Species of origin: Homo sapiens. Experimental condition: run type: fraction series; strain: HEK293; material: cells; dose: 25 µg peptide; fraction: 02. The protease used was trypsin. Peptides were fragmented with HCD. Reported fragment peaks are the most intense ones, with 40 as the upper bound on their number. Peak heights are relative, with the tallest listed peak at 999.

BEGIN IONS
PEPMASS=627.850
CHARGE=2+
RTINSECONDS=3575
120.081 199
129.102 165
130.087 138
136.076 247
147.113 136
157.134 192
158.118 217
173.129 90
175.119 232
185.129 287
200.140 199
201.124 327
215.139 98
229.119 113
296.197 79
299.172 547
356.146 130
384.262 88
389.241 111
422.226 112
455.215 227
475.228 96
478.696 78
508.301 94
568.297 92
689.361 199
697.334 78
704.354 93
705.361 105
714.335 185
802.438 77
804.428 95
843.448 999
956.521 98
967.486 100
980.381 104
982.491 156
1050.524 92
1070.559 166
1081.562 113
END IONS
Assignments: 147.11 [y1], 389.24 [y3], 843.45 [y7], 422.23 [y7^2], 956.52 [y8], 1070.56 [y9], 185.13 [b2], 299.17 [b3], 129.10 [y1-H2O], 130.09 [y1-NH3], 157.13 [a2], 201.12 [internal EV-CO], 229.12 [internal EV], 356.15 [internal PEE], 455.22 [internal PEEV], 568.30 [internal PEEVI]
Best hit: LANLPEEVIQ(deam)K
Estimated confidence: 99%
Chemical formula: C56H95N13O19
Protein match: DNA mismatch repair protein Msh6 (MSH6, P52701)
Species: Homo sapiens
Neutral mass: 1253.685 Da